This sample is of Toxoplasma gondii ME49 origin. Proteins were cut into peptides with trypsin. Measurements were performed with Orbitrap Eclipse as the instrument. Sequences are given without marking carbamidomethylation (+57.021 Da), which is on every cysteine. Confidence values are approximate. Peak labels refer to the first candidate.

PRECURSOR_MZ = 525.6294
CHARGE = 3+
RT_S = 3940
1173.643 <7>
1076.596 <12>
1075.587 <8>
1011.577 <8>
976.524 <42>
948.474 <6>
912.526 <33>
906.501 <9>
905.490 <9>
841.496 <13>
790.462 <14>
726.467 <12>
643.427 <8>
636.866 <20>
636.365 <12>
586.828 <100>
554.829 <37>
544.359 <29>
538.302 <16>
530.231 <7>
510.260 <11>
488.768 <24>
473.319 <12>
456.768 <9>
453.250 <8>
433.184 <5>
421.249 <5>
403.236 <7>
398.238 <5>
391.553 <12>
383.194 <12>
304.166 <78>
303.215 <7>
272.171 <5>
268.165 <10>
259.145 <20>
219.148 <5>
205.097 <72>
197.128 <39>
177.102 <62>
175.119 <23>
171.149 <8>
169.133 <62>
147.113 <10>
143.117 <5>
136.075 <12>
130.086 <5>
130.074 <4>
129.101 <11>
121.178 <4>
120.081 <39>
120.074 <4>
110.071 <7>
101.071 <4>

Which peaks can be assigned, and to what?
175.119,y1+
303.215,y2+
473.319,y4+
544.359,y5+
643.427,y6+
790.462,y7+
905.490,y8+
453.250,y8++
976.524,y9+
488.768,y9++
1075.587,y10+
538.302,y10++
586.828,y11++
636.365,y12++
205.097,b2+
304.166,b3+
403.236,b4+
726.467,y7-CH4SO+
841.496,y8-CH4SO+
421.249,y8-CH4SO++
912.526,y9-CH4SO+
456.768,y9-CH4SO++
554.829,y11-CH4SO++
177.102,a2+
169.133,int(VP-CO)
197.128,int(VP)
268.165,int(PVA)
383.194,int(PVAD)
530.231,int(PVADM[Oxidation])
120.081,F immonium
906.501,y8+ isotope

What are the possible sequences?
1) GFVVPVADM[Oxidation]VAAVKR, probability 0.99

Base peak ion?
m/z 586.828 is y11++: the last 11 residues (PVADMVAAVKR), charge 2+.

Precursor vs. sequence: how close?
Theoretical m/z = 525.6290, thus error = +0.8 ppm.